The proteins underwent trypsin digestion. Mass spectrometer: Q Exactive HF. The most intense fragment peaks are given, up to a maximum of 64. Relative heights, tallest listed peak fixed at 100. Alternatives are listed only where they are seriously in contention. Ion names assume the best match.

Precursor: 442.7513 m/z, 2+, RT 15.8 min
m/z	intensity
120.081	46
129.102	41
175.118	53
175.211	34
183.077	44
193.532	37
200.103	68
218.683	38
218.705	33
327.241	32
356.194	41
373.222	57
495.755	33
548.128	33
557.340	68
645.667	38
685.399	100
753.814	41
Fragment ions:
175.118 y1 +R
373.222 y3 +PT
557.340 y5 +IA
685.399 y6 +Q
200.103 b2 +AQ
356.194 y3-NH3
183.077 b2-NH3
Sequence: AQQIAPTR
Reliability: firm
Lower-ranked matches: none found
Modified residues: none
Monoisotopic mass: 883.4876 Da
Precursor mass error: +0.5 ppm
Share of listed intensity explained: 51%
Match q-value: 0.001
Termini: one end was not made by the enzyme
Order not fixed by the main ion series: A1-Q2, I4-A5, P6-T7